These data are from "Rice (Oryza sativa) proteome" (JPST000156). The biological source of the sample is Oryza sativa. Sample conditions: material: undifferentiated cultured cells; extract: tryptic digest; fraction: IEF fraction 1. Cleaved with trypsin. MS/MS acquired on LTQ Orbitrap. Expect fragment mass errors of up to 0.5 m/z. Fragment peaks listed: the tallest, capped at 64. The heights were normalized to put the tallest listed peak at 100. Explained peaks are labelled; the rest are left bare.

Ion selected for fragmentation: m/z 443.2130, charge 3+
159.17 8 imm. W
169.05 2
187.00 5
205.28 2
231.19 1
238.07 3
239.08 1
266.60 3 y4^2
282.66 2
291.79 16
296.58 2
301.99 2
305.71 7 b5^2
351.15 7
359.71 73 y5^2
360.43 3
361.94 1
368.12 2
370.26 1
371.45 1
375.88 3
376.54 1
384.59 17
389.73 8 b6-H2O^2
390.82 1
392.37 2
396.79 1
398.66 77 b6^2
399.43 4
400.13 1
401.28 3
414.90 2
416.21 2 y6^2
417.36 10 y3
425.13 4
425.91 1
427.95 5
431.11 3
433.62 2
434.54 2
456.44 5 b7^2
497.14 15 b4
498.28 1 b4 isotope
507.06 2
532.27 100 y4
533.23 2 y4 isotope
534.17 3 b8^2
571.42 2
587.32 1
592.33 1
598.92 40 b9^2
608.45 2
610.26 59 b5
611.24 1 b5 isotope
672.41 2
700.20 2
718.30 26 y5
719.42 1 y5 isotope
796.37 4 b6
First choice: THEELWDREI (99%)
Modifications: none | Theoretical neutral mass: 1326.6204 Da | Precursor error: -2.5 ppm | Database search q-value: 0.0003 | Stretches of unproven order: T1-E4